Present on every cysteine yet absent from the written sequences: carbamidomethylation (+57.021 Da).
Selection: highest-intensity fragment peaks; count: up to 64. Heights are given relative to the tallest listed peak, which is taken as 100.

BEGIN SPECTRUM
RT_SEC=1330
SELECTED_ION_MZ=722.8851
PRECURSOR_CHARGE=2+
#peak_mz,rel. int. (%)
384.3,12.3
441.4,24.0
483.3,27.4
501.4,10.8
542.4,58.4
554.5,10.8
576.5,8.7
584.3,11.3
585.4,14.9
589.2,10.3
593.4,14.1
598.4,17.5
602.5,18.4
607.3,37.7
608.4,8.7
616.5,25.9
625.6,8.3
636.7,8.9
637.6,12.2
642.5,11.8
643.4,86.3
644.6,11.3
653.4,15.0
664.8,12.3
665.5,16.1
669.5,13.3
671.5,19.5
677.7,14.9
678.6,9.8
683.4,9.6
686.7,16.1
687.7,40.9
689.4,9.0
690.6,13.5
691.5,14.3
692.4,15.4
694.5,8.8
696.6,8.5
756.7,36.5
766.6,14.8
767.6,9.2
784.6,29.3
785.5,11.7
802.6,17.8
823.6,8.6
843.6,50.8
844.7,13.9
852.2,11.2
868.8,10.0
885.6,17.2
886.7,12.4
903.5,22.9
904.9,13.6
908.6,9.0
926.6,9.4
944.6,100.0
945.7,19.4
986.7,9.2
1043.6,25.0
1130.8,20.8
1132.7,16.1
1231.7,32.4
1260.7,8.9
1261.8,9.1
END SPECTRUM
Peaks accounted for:
ion	m/z
y3 +QQR[Label:13C(6)15N(4)]	441.4
y4 +T	542.4
y5 +T	643.4
y6 +L	756.7
y7 +S	843.6
y8 +T	944.6
y9 +V	1043.6
y10 +S	1130.8
y11 +T	1231.7
y11 2+	616.5
b5	501.4
b6 +T	602.5
b7 +S	689.4
b8 +L	802.6
b9 +T	903.5
b11 +TQ	1132.7
b12 +Q	1260.7
y8-H2O	926.6
b4-H2O	384.3
b5-H2O	483.3
b7-H2O	671.5
b8-H2O	784.6
b9-H2O	885.6
b10-H2O	986.7
y5 13C	644.6
y7 13C	844.7
b9-H2O 13C	886.7
y8 13C	945.7
First choice: NVTSVTSLTTQQR[Label:13C(6)15N(4)] (confident)
Modified residues: a heavy SILAC label on R13
Precursor error: -0.0 ppm
From protein: Myb-binding protein 1A (Mybbp1a, Q7TPV4)
Position in protein: 556-568
Order not fixed by the main ion series: N1-V2

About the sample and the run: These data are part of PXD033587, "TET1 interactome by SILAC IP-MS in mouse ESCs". The biological source of the sample is Mus musculus. Experimental condition: material: embryonic stem cells; silac mix: empty vector IP (light) vs Tet1 FLAG IP (heavy). Proteins were proteolysed with trypsin. Fragmentation was carried out by CID, with LTQ Orbitrap Velos as the instrument. Expect fragment mass errors of up to 0.5 m/z.